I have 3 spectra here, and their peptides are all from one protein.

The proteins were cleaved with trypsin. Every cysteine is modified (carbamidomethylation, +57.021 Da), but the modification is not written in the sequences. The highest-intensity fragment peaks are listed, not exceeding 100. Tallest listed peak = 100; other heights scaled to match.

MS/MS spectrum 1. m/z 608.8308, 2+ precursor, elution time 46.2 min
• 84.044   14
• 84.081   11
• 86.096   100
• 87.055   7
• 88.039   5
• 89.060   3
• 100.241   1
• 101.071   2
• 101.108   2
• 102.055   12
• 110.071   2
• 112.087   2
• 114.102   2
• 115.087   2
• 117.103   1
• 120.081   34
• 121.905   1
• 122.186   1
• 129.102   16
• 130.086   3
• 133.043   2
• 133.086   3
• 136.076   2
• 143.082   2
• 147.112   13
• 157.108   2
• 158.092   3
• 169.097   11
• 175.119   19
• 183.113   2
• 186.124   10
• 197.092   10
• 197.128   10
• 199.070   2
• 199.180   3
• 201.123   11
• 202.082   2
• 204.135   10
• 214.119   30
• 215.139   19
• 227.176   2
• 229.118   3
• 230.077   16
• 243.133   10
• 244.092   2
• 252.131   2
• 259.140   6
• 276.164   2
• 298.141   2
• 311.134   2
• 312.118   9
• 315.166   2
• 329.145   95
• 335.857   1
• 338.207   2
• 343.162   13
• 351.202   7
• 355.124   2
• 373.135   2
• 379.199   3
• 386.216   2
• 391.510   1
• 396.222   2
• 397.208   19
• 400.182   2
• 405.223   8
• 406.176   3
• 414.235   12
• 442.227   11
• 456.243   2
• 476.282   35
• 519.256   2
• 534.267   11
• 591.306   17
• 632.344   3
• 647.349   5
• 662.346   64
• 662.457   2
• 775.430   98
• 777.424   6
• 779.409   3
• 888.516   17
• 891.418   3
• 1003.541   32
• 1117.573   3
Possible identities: {"VNDIIADSLTR": "very strong"}
Peak labels: 175.119 [y1]; 276.164 [y2]; 476.282 [y4]; 591.306 [y5]; 662.346 [y6]; 775.430 [y7]; 888.516 [y8]; 1003.541 [y9]; 1117.573 [y10]; 214.119 [b2]; 329.145 [b3]; 442.227 [b4]; 157.108 [y1-18]; 158.092 [y1-17]; 259.140 [y2-17]; 197.092 [b2-17]; 311.134 [b3-18]; 312.118 [b3-17]; 186.124 [a2]; 414.235 [a4]; 183.113 [internal-SL-18]; 197.128 [internal-LT-18]; 199.180 [internal-II-28]; 201.123 [internal-SL]; 202.082 [internal-ND-28]; 215.139 [internal-LT]; 227.176 [internal-II]; 229.118 [internal-DI]; 230.077 [internal-ND]; 343.162 [internal-NDI]; 456.243 [internal-NDII]; 86.096 [L/I immonium]; 87.055 [N immonium]; 88.039 [D immonium]; 112.087 [R-17 immonium]

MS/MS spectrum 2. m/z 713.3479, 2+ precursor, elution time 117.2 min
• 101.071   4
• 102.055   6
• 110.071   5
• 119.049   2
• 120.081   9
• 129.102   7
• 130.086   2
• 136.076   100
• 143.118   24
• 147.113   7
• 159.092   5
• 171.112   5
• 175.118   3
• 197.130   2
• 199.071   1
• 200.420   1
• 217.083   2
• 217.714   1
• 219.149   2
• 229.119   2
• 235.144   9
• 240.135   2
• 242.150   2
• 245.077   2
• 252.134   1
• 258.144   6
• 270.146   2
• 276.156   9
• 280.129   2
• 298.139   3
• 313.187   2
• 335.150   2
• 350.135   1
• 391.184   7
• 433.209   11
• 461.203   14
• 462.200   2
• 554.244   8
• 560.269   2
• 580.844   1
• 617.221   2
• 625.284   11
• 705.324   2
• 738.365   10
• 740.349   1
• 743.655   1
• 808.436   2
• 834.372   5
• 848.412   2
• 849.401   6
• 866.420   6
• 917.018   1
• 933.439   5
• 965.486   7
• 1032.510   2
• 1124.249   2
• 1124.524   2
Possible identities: {"(pyro)-QSVYVQLAYDEK": "very strong"}
Peak labels: 147.113 [y1]; 276.156 [y2]; 391.184 [y3]; 554.244 [y4]; 625.284 [y5]; 738.365 [y6]; 866.420 [y7]; 965.486 [y8]; 199.071 [b2]; 298.139 [b3]; 461.203 [b4]; 560.269 [b5]; 129.102 [y1-18]; 130.086 [y1-17]; 258.144 [y2-18]; 848.412 [y7-18]; 849.401 [y7-17]; 280.129 [b3-18]; 270.146 [a3]; 433.209 [a4]; 217.083 [internal-DE-28]; 242.150 [internal-QL]; 245.077 [internal-DE]; 313.187 [internal-QLA]; 350.135 [internal-AYD]; 101.071 [Q immonium]; 102.055 [E immonium]; 136.076 [Y immonium]

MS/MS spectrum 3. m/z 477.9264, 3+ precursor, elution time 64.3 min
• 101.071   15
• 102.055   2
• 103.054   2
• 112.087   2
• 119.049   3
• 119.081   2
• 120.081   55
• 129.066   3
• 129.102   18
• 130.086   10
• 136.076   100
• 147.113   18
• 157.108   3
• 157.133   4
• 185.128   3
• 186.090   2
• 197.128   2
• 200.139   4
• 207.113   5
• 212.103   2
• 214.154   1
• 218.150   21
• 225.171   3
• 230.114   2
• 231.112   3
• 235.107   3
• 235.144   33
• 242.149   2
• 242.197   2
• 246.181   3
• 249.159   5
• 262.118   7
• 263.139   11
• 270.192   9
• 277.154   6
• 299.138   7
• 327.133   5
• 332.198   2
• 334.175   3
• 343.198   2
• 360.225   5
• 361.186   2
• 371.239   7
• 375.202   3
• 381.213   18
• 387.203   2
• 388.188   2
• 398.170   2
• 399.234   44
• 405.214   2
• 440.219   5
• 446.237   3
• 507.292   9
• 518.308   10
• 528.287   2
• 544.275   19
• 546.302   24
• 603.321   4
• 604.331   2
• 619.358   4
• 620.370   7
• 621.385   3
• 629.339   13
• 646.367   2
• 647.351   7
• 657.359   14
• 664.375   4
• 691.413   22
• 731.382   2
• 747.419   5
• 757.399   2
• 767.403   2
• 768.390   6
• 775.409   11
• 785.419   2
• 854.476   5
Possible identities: {"RLEFTQLYYAK": "very strong"}
Peak labels: 147.113 [y1]; 218.150 [y2]; 381.213 [y3]; 544.275 [y4]; 657.359 [y5]; 785.419 [y6]; 270.192 [b2]; 399.234 [b3]; 546.302 [b4]; 647.351 [b5]; 775.409 [b6]; 129.102 [y1-18]; 130.086 [y1-17]; 200.139 [y2-18]; 768.390 [y6-17]; 528.287 [b4-18]; 629.339 [b5-18]; 757.399 [b6-18]; 242.197 [a2]; 371.239 [a3]; 518.308 [a4]; 619.358 [a5]; 747.419 [a6]; 207.113 [internal-YA-28]; 212.103 [internal-TQ-18]; 214.154 [internal-QL-28]; 230.114 [internal-TQ]; 235.107 [internal-YA]; 242.149 [internal-QL]; 249.159 [internal-LY-28]; 277.154 [internal-LY]; 299.138 [internal-YY-28]; 327.133 [internal-YY]; 343.198 [internal-TQL]; 398.170 [internal-YYA]; 405.214 [internal-QLY]; 440.219 [internal-LYY]; 101.071 [Q immonium]; 102.055 [E immonium]; 112.087 [R-17 immonium]; 120.081 [F immonium]; 136.076 [Y immonium]
Likely interfering peptide: VYAIFNVK [z=2] - 246.181 [y2]; 263.139 [b2]; 334.175 [b3]; 360.225 [y3]; 507.292 [y4]; 691.413 [y6]; 854.476 [y7]

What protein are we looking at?
Small ribosomal subunit protein uS8 (rpsH, P66621, Helicobacter pylori).

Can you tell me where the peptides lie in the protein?
VNDIIADSLTR (2-12), RLEFTQLYYAK (20-30), QSVYVQLAYDEK (57-68).

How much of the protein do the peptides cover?
The covered part amounts to 34 of 131 residues (26%).